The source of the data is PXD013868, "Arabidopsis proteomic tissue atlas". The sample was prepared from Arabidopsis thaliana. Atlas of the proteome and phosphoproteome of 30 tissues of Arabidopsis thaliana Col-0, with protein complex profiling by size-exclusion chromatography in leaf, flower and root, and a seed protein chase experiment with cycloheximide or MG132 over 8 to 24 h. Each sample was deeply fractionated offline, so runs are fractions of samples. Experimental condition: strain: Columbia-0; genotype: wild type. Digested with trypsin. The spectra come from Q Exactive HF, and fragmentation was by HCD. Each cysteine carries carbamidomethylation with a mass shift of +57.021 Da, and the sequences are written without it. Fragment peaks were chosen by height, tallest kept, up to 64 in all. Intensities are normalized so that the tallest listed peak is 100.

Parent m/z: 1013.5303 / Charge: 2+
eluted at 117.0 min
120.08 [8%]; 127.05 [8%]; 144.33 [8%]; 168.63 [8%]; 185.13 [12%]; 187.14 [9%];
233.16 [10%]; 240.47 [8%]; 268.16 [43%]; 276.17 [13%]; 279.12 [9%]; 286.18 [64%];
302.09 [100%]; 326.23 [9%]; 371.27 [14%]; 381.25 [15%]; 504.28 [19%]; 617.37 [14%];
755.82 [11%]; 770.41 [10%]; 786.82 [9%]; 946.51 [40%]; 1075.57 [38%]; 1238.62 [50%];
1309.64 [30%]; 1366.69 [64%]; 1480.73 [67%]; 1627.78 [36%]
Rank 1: LATLFNGAYESLEIDLTR - firm, 99%
PTMs: none
Chemical formula: C91H144N22O30
Intensity explained: 72%
Cleavages seen: 12 of 17
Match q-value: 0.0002
Neutral mass: 2025.046 Da
Order not fixed by the main ion series: L1-A2, S11-E13, D15-L16, T17-R18
Ions assigned: imm(F) 120.08, b2 185.13, b3-18 268.16, y2 276.17, b3 286.18, b4-18 381.25, y4 504.28, y5 617.37, b8-18 770.41, y8 946.51, y9 1075.57, y10 1238.62, y11 1309.64, y12 1366.69, y13 1480.73, y14 1627.78